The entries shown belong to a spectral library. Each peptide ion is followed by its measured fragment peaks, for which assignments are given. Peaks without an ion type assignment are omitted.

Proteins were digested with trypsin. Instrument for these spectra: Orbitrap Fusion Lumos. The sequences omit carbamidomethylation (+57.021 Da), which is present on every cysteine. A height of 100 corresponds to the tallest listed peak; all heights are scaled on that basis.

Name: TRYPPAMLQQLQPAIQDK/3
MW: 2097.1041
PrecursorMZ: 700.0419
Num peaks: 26
169.10 6 int. PA
242.15 10 int. LQ
262.14 24 y2
372.19 8 y3-H2O
373.17 12 y3-NH3
390.20 13 y3
410.24 9 int. LQPA
421.22 8 b3
503.28 12 y4
525.27 8 int. PAIQD
574.32 6 y5
658.37 11 a6
671.38 76 y6
686.37 40 b6
781.42 11 y7-H2O
782.41 26 y7-NH3
789.41 31 b14-H2O++
817.41 100 b7
902.50 29 a8
912.52 13 y8
930.49 40 b8
1040.57 6 y9
1158.61 9 a10
1186.61 21 b10
1271.69 6 a11
1299.70 7 b11
Confidence in the match: confident, 99%

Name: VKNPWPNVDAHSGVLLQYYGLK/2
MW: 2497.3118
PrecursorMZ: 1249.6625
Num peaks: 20
212.10 39 int. NP
228.17 30 b2
256.14 32 int. PW-CO
284.14 50 int. PW
317.22 52 y3
342.21 61 b3
398.18 58 int. NPW
480.28 80 y4
634.30 41 int. PNVDAH
643.35 82 y5
771.40 39 y6
884.48 49 y7
937.50 100 y17++
997.57 69 y8
1153.66 58 y10
1240.69 100 y11
1377.75 82 y12
1448.79 89 y13
1563.81 71 y14
1855.97 90 b17
Confidence in the match: confident, 99%

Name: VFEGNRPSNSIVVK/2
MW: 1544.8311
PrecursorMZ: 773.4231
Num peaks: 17
147.11 32 y1
219.15 32 a2
246.18 28 y2
247.14 20 b2
345.25 9 y3
703.35 16 b6
1001.47 18 b9
1060.52 33 a10
1070.50 50 b10-H2O
1088.51 100 b10
1173.60 98 a11
1201.60 71 b11
1272.67 94 a12
1299.70 9 y12
1300.66 60 b12
1371.74 43 a13
1399.74 15 b13
Confidence in the match: confident, 99%